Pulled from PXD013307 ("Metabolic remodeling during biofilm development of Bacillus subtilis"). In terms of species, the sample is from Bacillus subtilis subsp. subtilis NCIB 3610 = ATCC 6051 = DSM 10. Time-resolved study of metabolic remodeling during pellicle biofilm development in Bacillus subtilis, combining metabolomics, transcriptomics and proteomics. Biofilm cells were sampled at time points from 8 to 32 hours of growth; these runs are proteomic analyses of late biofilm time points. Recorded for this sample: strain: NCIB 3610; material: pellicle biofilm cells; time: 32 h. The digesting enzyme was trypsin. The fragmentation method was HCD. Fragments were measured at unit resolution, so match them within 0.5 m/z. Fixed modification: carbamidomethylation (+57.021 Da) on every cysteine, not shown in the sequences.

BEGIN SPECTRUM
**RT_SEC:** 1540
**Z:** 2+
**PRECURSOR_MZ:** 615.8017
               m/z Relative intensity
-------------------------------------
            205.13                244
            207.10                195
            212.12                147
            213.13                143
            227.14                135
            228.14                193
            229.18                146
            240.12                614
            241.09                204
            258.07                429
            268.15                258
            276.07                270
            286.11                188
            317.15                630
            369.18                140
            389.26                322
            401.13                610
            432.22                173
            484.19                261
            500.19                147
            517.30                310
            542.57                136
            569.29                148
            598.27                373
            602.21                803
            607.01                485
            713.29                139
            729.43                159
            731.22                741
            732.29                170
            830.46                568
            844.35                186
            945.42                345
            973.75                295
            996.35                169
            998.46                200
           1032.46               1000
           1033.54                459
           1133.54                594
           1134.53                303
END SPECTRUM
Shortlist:
1. PTSDVEGLDAAR, 99%
Chemical formula: C50H83N15O21
Monoisotopic mass: 1229.5888 Da
Precursor mass error: +0.0 ppm
Cleavages seen: 8 of 11
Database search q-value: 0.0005
Protein's organism: Bacillus subtilis
Precursor neutral mass: 1229.589 Da
Termini: one end was not made by the enzyme
Stretches of unproven order: G7-L8, A10-R12
Peaks accounted for:
m/z 228.14: y_2-H2O
m/z 258.07: a_3
m/z 268.15: b_3-H2O
m/z 286.11: b_3
m/z 317.15: y_3
m/z 401.13: b_4
m/z 432.22: y_4
m/z 500.19: b_5
m/z 602.21: y_6
m/z 607.01: precursor-H2O 2+
m/z 713.29: y_7-H2O
m/z 731.22: y_7
m/z 732.29: y_7 isotope
m/z 830.46: y_8
m/z 945.42: y_9
m/z 1032.46: y_10
m/z 1033.54: y_10 isotope
m/z 1133.54: y_11
m/z 1134.53: y_11 isotope